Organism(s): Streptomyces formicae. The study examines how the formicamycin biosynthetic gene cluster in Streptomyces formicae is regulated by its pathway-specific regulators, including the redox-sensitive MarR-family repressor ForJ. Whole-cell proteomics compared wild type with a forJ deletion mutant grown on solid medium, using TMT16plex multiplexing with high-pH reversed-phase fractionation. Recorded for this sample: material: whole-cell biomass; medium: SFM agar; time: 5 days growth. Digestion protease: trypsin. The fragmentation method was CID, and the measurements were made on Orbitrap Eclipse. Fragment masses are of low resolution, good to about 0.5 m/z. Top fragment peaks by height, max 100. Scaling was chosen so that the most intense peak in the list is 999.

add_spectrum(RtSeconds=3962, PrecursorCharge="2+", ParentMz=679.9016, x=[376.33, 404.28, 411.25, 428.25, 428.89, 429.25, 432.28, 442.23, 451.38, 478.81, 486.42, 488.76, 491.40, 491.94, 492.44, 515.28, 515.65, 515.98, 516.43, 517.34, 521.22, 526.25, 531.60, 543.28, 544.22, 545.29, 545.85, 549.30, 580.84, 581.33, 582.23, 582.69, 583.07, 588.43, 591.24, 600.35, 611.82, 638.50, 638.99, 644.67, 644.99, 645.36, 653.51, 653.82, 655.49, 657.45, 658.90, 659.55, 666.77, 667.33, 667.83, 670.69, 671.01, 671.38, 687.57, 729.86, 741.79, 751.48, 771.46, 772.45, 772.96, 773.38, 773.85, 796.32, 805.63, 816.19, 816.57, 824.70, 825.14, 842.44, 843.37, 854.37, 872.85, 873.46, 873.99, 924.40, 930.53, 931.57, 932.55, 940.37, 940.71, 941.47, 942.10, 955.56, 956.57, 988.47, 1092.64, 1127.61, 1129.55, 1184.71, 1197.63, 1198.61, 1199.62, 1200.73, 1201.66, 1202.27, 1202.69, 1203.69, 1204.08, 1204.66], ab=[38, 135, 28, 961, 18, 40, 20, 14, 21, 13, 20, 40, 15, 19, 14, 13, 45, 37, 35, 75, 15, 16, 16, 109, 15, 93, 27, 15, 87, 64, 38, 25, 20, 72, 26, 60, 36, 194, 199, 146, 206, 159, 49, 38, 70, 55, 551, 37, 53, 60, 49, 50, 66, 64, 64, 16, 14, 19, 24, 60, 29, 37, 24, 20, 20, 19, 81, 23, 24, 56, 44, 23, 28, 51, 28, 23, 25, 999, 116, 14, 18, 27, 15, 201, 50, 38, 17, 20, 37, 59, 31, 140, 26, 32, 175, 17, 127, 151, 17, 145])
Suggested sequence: [+304.2071]-VLAVEDGPVR (confidence 99%)
Precursor mass error: -0.3 ppm
Matched intensity: 41%
Bonds covered: 7 of 9
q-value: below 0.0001
Organism: Streptomyces formicae
Order not fixed by the main ion series: G7-V9
Fragment ions:
  376.33 a1
  404.28 b1
  411.25 y4-NH3
  428.25 y4
  517.34 b2
  543.28 y5
  544.22 y5 M+1
  588.43 b3
  659.55 a4
  687.57 b4
  771.46 y7
  816.57 b5
  842.44 y8
  931.57 b6
  932.55 b6 M+1
  955.56 y9
  956.57 y9 M+1
  1184.71 b9